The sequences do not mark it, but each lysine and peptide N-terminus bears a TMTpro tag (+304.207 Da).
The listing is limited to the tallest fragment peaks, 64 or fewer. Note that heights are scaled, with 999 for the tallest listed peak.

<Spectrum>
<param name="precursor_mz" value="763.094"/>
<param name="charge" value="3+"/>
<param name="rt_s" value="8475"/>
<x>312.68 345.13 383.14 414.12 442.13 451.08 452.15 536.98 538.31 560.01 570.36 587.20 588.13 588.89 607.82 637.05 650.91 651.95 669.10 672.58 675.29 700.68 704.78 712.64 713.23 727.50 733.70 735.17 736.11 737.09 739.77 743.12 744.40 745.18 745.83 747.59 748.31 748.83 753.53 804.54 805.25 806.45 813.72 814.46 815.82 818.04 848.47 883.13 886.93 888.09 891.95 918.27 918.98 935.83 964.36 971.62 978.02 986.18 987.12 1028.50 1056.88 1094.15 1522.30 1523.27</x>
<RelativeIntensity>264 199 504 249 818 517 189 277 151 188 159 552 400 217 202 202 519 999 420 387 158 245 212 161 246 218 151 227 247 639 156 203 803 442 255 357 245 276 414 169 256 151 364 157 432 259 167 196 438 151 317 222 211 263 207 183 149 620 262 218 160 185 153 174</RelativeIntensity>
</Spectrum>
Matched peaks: y3 (345.13); y5 (587.20); y9 (986.18); y13++ (713.23); b1 (442.13); b4++ (383.14); b9++ (650.91); b10++ (700.68); b11++ (736.11); b16++ (1028.50); b17++ (1056.88); a1 (414.12); y9 isotope (987.12)
Call: HPLLPPDQVVANDIELGR
Estimated probability: 0.99
Mods: only the fixed ones; Formula: C96[13C]7H168N26[15N]2O30; Bond coverage: 10 of 17; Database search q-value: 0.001; Precursor neutral mass: 2286.260 Da

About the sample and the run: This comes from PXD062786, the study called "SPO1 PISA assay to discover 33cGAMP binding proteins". The sample under study is from Bacillus phage SPO1. Infected lysate plus ligand (200 µM) heated 48–58 °C; soluble fraction reduced, alkylated, precipitated, trypsin/LysC digested, TMTpro 16-plex labelled, pooled, high-pH fractionated (6); Orbitrap Eclipse with FAIMS, 180-min nanoLC, SPS-MS3 quantification. The sample: material: phage-infected cell lysate; extract: soluble protein after heat treatment (PISA); multiplexed conditions: buffer control, 3′3′-cGAMP 200 µM, 3′3′-cGG 200 µM; heat gradient 48–58 °C. Proteins were proteolysed with trypsin. The spectra come from Orbitrap Eclipse, and fragmentation was by CID. Fragments were measured at unit resolution, so match them within 0.5 m/z.